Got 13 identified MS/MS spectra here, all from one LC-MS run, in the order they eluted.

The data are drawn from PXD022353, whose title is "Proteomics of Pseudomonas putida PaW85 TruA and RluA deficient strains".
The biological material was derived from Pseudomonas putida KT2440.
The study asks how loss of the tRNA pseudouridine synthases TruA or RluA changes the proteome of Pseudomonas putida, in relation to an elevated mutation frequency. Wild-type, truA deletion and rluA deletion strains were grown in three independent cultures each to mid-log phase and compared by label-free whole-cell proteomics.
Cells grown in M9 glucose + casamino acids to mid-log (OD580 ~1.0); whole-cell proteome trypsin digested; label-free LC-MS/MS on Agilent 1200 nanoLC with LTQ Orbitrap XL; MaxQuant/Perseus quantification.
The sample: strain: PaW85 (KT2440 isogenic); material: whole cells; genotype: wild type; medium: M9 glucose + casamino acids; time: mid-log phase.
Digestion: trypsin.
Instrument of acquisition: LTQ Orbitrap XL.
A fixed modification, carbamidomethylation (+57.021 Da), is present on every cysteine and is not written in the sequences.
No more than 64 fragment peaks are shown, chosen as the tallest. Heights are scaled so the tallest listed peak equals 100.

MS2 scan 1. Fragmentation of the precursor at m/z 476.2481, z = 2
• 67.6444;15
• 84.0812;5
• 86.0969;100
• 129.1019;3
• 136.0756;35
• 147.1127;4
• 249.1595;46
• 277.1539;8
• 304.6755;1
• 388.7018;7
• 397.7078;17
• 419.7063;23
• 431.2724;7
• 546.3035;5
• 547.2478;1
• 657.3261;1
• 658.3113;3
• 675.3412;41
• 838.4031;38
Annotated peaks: 84.0812 [imm(K-17)] | 86.0969 [imm(L/I)] | 129.1019 [y1-18] | 136.0756 [imm(Y)] | 147.1127 [y1] | 249.1595 [a2] | 277.1539 [b2] | 419.7063 [y6^2] | 431.2724 [y3] | 546.3035 [y4] | 657.3261 [y5-18] | 658.3113 [y5-17] | 675.3412 [y5] | 838.4031 [y6]
Proposed peptide: IYEDRQK - confident
Calculated mass: 950.4821 Da | Bond coverage: 5 of 6 | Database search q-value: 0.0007

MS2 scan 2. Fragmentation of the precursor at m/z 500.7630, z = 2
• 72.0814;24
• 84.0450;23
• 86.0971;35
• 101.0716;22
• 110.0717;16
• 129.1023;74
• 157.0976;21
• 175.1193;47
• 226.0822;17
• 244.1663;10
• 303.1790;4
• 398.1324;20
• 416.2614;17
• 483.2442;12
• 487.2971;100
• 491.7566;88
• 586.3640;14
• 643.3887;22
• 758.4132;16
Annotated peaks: 72.0814 [imm(V)] | 84.0450 [imm(Q-17)] | 86.0971 [imm(L/I)] | 101.0716 [a1] | 129.1023 [internal GV-28] | 157.0976 [internal GV] | 175.1193 [y1] | 226.0822 [b2-17] | 303.1790 [y2] | 398.1324 [b4-17] | 416.2614 [y3] | 487.2971 [y4] | 491.7566 [parent-18^2] | 586.3640 [y5] | 643.3887 [y6] | 758.4132 [y7]
Proposed peptide: QNDGVALQR - confident
Calculated mass: 999.5098 Da | Bond coverage: 7 of 8 | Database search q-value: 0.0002

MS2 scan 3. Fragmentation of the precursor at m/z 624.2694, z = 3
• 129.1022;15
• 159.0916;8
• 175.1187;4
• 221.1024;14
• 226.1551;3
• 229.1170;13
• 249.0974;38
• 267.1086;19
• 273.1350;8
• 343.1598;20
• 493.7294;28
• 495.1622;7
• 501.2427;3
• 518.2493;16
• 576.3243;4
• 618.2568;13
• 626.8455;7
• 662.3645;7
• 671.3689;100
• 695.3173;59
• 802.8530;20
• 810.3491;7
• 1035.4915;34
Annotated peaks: 159.0916 [imm(W)] | 175.1187 [y1] | 226.1551 [internal PK] | 249.0974 [b2-18] | 267.1086 [b2] | 495.1622 [b4-18] | 518.2493 [y8^2] | 695.3173 [y5] | 802.8530 [y12^2] | 810.3491 [y6] | 1035.4915 [y8]
Proposed peptide: EHMDWHPKDPEMYR - fairly confident
Calculated mass: 1869.7927 Da | Bond coverage: 5 of 13 | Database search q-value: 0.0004

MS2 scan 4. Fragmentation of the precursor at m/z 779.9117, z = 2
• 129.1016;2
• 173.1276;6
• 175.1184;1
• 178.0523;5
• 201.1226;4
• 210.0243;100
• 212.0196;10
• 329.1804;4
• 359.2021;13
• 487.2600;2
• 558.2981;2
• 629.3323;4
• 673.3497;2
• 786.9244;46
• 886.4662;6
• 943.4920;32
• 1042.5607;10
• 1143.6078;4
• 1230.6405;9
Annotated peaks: 173.1276 [a2] | 175.1184 [y1] | 201.1226 [b2] | 329.1804 [b3] | 359.2021 [y3] | 487.2600 [y4] | 558.2981 [y5] | 629.3323 [y6] | 673.3497 [b7] | 886.4662 [y9] | 943.4920 [y10] | 1042.5607 [y11] | 1143.6078 [y12] | 1230.6405 [y13]
Proposed peptide: SLQSTVGGSIAAQPSR - confident
Calculated mass: 1557.8111 Da | Bond coverage: 11 of 15 | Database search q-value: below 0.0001

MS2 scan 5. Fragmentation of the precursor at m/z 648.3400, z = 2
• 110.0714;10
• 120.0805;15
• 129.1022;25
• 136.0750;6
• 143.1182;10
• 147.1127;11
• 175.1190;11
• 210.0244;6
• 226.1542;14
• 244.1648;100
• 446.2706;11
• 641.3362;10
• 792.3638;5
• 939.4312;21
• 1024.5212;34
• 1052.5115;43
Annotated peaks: 120.0805 [imm(F)] | 129.1022 [y1-18] | 147.1127 [y1] | 226.1542 [y2-18] | 244.1648 [y2] | 792.3638 [b8] | 939.4312 [b9] | 1024.5212 [a10] | 1052.5115 [b10]
Proposed peptide: SREFGASGFIPK - fairly confident
Calculated mass: 1294.6670 Da | Bond coverage: 4 of 11 | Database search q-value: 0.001

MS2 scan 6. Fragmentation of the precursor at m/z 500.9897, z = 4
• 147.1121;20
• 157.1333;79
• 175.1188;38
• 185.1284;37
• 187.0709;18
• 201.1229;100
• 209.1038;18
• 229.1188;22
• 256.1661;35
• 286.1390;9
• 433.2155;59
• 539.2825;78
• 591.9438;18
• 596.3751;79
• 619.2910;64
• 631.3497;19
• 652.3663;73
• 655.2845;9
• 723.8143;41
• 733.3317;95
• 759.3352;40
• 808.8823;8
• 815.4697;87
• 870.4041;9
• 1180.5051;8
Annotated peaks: 175.1188 [y1] | 187.0709 [internal EG] | 201.1229 [a2] | 209.1038 [internal AH] | 229.1188 [b2] | 256.1661 [internal GVV] | 286.1390 [b3] | 433.2155 [y4] | 619.2910 [y5] | 655.2845 [y10^2] | 723.8143 [y11^2] | 733.3317 [y6] | 759.3352 [y12^2] | 808.8823 [y13^2] | 870.4041 [y7] | 1180.5051 [y9]
Proposed peptide: VEGVVAHEYFHNWSGNR - confident
Calculated mass: 1999.9289 Da | Bond coverage: 12 of 16 | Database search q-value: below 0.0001

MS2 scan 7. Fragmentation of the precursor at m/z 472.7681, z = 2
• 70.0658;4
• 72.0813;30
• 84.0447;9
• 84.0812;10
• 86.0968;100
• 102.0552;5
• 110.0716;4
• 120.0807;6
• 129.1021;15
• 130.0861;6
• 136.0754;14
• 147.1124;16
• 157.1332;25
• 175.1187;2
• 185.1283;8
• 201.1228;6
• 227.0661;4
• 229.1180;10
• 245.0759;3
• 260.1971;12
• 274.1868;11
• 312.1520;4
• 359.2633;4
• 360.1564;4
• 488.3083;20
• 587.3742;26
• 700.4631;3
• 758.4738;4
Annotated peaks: 72.0813 [imm(V)] | 84.0447 [imm(E-18)] | 84.0812 [imm(K-17)] | 86.0968 [imm(L/I)] | 102.0552 [a1] | 129.1021 [y1-18] | 130.0861 [y1-17] | 147.1124 [y1] | 201.1228 [internal DI-28] | 227.0661 [b2-18] | 229.1180 [internal DI] | 245.0759 [b2] | 260.1971 [y2] | 359.2633 [y3] | 488.3083 [y4] | 587.3742 [y5] | 700.4631 [y6]
Proposed peptide: EDIVEVLK - fairly confident
Calculated mass: 943.5226 Da | Bond coverage: 6 of 7 | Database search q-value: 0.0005

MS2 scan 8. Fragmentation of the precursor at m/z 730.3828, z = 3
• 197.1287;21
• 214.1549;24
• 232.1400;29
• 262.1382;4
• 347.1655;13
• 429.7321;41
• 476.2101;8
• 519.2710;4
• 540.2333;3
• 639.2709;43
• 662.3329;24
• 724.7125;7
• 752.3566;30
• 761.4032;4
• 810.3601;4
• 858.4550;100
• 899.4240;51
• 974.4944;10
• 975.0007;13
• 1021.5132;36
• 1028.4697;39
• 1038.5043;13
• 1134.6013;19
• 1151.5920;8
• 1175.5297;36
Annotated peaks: 197.1287 [internal PV] | 214.1549 [a2] | 262.1382 [y2] | 429.7321 [y8^2] | 519.2710 [b10-18^2] | 540.2333 [b5-17] | 662.3329 [y6] | 724.7125 [parent-17^3] | 761.4032 [y7] | 810.3601 [b8-18] | 858.4550 [y8] | 974.4944 [y18^2] | 975.0007 [y18^2 M+1] | 1021.5132 [y9] | 1038.5043 [b10-17] | 1134.6013 [y10] | 1151.5920 [b11-17]
Proposed peptide: QLADEVGDKVLYPVSEAIDK - fairly confident
Calculated mass: 2188.1263 Da | Bond coverage: 7 of 19 | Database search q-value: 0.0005
Further peaks fit a co-eluting peptide: GAGTFEFLYEDGR, charge 2, m/z 731.34; its peaks: 232.1400 [y2] | 347.1655 [y3] | 476.2101 [y4] | 639.2709 [y5] | 752.3566 [y6] | 899.4240 [y7] | 1028.4697 [y8] | 1175.5297 [y9]

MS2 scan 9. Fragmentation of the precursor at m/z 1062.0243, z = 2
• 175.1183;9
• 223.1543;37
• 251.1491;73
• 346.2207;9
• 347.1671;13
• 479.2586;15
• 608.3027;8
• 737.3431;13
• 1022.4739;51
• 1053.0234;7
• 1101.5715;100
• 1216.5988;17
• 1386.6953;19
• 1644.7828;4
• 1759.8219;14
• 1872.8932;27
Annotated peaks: 175.1183 [y1] | 223.1543 [a2] | 251.1491 [b2] | 346.2207 [b3-18] | 347.1671 [y3] | 479.2586 [b4] | 608.3027 [b5] | 737.3431 [b6] | 1022.4739 [b9] | 1053.0234 [parent-18^2] | 1101.5715 [y10] | 1216.5988 [y11] | 1386.6953 [y13] | 1644.7828 [y15] | 1759.8219 [y16] | 1872.8932 [y17]
Proposed peptide: HLLDEEGLDPAQTLMIGDR - confident
Calculated mass: 2122.0365 Da | Bond coverage: 9 of 18 | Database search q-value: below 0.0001

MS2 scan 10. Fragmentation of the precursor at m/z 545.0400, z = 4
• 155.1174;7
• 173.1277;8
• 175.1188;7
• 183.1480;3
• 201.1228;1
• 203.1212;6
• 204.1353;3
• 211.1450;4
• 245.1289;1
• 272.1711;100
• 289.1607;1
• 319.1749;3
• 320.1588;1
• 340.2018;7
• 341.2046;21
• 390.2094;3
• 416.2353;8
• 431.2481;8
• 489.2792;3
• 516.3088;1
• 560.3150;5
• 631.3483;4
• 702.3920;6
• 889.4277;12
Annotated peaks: 175.1188 [y1] | 203.1212 [a2] | 289.1607 [y3] | 390.2094 [y4] | 489.2792 [y5] | 560.3150 [y6] | 631.3483 [y7] | 702.3920 [y8]
Proposed peptide: VMPDRIETGTYLVAAAVTGGR - fairly confident
Calculated mass: 2176.1310 Da | Bond coverage: 7 of 20 | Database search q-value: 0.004

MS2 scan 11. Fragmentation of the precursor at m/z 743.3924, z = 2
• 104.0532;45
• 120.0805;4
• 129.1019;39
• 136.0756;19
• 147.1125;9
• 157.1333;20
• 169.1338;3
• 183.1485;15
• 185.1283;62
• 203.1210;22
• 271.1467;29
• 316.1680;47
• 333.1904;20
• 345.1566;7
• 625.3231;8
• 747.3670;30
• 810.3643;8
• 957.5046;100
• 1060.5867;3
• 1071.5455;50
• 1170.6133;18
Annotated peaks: 104.0532 [imm(M)] | 129.1019 [y1-18] | 147.1125 [y1] | 157.1333 [a2] | 185.1283 [b2] | 316.1680 [b3] | 333.1904 [y2] | 345.1566 [internal MVN] | 747.3670 [y6] | 957.5046 [y8] | 1071.5455 [y9] | 1170.6133 [y10]
Proposed peptide: LAMVNPIGLEDWK - confident
Calculated mass: 1484.7697 Da | Bond coverage: 7 of 12 | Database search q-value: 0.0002

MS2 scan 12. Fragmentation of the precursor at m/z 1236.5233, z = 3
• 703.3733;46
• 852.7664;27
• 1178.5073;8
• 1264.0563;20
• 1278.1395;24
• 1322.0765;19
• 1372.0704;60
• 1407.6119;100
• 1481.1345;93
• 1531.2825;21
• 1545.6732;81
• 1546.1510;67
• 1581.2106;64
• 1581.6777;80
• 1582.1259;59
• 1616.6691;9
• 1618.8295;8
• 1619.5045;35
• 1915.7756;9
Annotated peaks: 703.3733 [y6] | 1264.0563 [y21^2] | 1372.0704 [y23^2] | 1407.6119 [y24^2] | 1481.1345 [y25^2] | 1545.6732 [y26^2] | 1581.2106 [y27^2] | 1616.6691 [y28^2] | 1915.7756 [y16]
Proposed peptide: VDTCAAEFATDTAYLYSTYEEECEANPSTRDK - fairly confident
Calculated mass: 3706.5563 Da | Bond coverage: 9 of 31 | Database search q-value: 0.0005

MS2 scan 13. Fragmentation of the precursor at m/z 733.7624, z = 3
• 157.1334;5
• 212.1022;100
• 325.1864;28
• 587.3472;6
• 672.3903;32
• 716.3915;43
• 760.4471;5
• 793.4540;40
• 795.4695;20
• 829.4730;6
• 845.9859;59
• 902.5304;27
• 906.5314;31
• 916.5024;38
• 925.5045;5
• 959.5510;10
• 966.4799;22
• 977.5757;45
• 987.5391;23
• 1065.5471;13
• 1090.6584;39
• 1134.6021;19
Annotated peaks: 157.1334 [a2] | 212.1022 [internal PN] | 325.1864 [internal PNI] | 672.3903 [y18^3] | 793.4540 [y6] | 795.4695 [y14^2] | 845.9859 [y15^2] | 902.5304 [y16^2] | 906.5314 [y7] | 959.5510 [y17^2] | 977.5757 [y8] | 1090.6584 [y9]
Proposed peptide: LAPNITATDLVLALTEFLRK - fairly confident
Calculated mass: 2198.2675 Da | Bond coverage: 9 of 19 | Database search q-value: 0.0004